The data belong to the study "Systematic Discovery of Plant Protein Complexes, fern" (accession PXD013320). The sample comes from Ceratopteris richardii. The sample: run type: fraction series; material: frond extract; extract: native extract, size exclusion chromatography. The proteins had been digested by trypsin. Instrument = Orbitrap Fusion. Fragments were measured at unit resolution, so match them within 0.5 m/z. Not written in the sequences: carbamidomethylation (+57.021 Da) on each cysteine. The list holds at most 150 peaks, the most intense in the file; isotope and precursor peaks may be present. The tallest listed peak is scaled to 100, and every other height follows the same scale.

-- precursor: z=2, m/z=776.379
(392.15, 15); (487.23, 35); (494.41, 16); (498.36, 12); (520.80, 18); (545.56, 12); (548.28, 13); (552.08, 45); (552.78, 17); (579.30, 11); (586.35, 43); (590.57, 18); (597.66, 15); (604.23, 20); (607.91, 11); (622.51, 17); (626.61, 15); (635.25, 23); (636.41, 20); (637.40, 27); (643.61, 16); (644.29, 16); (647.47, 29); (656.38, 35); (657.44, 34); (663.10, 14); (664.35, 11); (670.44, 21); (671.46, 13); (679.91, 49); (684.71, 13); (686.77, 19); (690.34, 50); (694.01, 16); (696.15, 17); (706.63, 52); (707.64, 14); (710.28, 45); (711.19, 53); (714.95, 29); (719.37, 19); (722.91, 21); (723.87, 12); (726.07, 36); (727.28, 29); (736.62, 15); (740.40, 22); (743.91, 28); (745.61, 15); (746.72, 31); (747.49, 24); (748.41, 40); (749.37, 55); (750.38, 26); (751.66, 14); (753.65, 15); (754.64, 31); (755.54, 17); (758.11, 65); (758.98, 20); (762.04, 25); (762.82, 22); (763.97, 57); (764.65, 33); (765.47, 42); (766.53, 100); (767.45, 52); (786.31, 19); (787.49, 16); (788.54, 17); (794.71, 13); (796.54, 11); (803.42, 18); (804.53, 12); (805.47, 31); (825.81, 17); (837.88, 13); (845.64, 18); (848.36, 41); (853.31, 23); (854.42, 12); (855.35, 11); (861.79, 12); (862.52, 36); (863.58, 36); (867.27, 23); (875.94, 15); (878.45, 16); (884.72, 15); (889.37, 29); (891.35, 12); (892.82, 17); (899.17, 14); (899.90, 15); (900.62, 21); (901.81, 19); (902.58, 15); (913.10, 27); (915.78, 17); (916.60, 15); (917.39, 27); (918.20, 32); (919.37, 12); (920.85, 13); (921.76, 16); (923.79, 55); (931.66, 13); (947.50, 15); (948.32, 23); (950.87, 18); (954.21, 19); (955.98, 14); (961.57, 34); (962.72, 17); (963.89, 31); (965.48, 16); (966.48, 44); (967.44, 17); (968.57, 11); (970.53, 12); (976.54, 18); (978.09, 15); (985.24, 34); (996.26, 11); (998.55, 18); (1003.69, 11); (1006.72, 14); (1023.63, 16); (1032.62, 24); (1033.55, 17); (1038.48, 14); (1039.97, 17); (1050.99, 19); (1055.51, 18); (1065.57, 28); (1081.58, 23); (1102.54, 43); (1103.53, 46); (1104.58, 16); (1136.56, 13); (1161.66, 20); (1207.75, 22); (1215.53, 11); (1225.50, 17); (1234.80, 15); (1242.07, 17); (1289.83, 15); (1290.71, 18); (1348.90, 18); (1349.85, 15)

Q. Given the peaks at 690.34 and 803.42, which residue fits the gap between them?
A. Gap: 113.08 | Match: leucine or isoleucine (L/I) | Residue mass: 113.08

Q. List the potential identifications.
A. DM(+15.99)EGAAVLYVAHLF (almost certain, 99%)

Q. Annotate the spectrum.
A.
- 487.23: y4
- 586.35: y5
- 749.37: y6
- 862.52: y7
- 961.57: y8
- 1032.62: y9
- 1103.53: y10
- 392.15: b3
- 690.34: b7
- 803.42: b8
- 966.48: b9
- 1065.57: b10
- 1136.56: b11
- 750.38: y6 M+1
- 962.72: y8 M+1
- 967.44: b9 M+1
- 1033.55: y9 M+1
- 1104.58: y10 M+1